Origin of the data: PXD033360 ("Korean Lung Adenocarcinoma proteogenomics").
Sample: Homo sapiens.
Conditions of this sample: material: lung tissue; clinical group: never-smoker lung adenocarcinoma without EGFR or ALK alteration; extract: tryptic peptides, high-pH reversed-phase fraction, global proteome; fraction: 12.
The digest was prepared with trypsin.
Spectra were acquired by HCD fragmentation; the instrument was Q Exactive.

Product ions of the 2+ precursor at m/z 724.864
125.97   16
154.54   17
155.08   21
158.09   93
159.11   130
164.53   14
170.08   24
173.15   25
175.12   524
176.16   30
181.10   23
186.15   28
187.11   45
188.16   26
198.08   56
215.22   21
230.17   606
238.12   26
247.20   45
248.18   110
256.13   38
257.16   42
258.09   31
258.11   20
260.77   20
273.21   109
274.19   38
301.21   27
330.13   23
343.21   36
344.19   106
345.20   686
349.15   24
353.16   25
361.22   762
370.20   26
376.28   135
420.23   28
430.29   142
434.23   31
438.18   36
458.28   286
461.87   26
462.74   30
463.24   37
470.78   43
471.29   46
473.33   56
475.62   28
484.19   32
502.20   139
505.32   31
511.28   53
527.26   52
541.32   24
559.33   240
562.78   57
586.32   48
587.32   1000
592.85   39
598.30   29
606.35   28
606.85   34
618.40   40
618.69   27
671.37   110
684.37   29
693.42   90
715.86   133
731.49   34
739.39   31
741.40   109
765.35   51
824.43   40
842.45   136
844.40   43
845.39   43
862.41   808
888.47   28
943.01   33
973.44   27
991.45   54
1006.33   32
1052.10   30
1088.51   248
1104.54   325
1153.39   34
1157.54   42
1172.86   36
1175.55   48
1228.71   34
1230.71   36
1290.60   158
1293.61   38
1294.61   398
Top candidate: [TMT6plex]-DLEPGTMDSVR (confidence 99%)
PTMs: a TMT 6/10/11-plex tag on the N-terminus | Molecular formula: C57[13C]4H102N15[15N]O22S | Bonds covered: 9 of 10 | Precursor neutral mass: 1447.713 Da | Peptide ends: one end was not made by the enzyme | Order not fixed by the main ion series: M7-D8
Annotated peaks: 587.32 b3, 862.41 y8, 361.22 y3, 345.20 b1, 230.17 cleaved tag, 175.12 y1, 1104.54 y10, 458.28 b2, 1088.51 b8, 559.33 a3, 430.29 a2, 502.20 internal PGTMD, 842.45 b6, 715.86 prec-H2O²⁺, 159.11 internal SV-CO, 741.40 b5, 344.19 y3-NH3, 158.09 y1-NH3, 991.45 y9, 765.35 y7, 1175.55 b9, 187.11 internal SV, 844.40 y8-H2O, 845.39 y8-NH3, 257.16 y2-NH3, 1157.54 b9-H2O, 824.43 b6-H2O, 256.13 internal PGT, 274.19 y2, 343.21 y3-H2O, 684.37 b4, 973.44 y9-H2O, 238.12 internal PGT-H2O, 155.08 internal PG